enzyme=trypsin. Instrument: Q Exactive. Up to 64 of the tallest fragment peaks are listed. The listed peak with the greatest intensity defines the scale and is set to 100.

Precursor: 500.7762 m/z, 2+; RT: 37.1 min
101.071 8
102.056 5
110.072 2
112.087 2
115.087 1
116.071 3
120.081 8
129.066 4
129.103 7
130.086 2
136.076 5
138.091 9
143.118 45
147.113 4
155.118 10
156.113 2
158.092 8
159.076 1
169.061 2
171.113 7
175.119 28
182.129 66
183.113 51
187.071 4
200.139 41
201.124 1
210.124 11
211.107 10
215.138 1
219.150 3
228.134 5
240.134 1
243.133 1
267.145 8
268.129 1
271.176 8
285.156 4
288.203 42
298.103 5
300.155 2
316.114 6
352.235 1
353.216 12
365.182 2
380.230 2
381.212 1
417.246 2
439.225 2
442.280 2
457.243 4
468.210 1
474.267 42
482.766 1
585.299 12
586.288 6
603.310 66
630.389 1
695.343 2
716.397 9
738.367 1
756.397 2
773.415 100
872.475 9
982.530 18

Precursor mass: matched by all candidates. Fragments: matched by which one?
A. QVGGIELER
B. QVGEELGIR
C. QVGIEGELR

Choice C (QVGIEGELR). The number of matched b and y ions is 7 for A, 7 for B and 9 for C.

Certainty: almost certain, 99%
Matched peaks: 773.415 = y7, 603.310 = y5, 143.118 = int. GI-CO, 474.267 = y4, 288.203 = y2, 200.139 = a2, 175.119 = y1, 585.299 = y5-H2O, 210.124 = b2-H2O, 211.107 = b2-NH3, 716.397 = y6, 271.176 = y2-NH3, 267.145 = b3-H2O, 158.092 = y1-NH3, 101.071 = a1, 171.113 = int. GI, 586.288 = y5-NH3, 316.114 = int. EGE, 298.103 = int. EGE-H2O, 228.134 = b2, 102.056 = immonium E, 285.156 = b3, 187.071 = int. EG, 457.243 = y4-NH3, 112.087 = immonium R-NH3, 695.343 = b7-H2O, 300.155 = int. GIE, 417.246 = y3, 380.230 = b4-H2O, 169.061 = int. EG-H2O, 243.133 = int. IE, 381.212 = b4-NH3, 268.129 = b3-NH3, 159.076 = int. EG-CO, 215.138 = int. IE-CO